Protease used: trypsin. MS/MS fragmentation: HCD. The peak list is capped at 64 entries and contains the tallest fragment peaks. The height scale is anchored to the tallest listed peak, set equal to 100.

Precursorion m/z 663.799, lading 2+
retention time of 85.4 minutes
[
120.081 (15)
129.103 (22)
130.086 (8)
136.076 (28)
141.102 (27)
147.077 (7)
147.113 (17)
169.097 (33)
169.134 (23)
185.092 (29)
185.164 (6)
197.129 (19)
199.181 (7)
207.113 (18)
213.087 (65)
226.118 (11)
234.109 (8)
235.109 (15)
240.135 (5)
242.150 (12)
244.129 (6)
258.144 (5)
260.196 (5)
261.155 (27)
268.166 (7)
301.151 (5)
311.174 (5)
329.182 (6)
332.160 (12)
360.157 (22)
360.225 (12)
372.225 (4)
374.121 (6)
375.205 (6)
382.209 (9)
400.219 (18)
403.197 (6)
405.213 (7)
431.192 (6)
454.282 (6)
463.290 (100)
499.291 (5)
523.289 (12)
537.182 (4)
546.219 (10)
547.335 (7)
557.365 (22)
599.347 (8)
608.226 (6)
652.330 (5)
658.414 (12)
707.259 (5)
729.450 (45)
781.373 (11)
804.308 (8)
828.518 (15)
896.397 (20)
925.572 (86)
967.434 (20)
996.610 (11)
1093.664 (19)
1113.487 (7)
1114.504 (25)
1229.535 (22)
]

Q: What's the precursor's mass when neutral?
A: With 1.00728 as the proton mass, (m/z − 1.00728) × 2 = 1325.583 Da.

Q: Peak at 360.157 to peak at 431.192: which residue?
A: It works out to 71.035, which fits alanine (A) (residue mass 71.037).

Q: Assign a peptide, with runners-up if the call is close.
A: PDFADEEYVNK
Chance of being right: 99%

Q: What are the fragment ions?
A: immonium F (120.081), y1-H2O (129.103), y1-NH3 (130.086), immonium Y (136.076), y1 (147.113), a2 (185.092), b2 (213.087), y2-NH3 (244.129), y2 (261.155), a3 (332.160), b3 (360.157), y3 (360.225), internal DEE (374.121), a4 (403.197), b4 (431.192), y4 (523.289), internal DEEY (537.182), b5 (546.219), y5 (652.330), y6 (781.373), b7 (804.308), y7 (896.397), y8 (967.434), y9 (1114.504), y10 (1229.535)

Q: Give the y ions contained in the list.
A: y1, y2, y3, y4, y5, y6, y7, y8, y9 and y10.

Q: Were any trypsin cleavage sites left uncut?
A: The peptide contains none.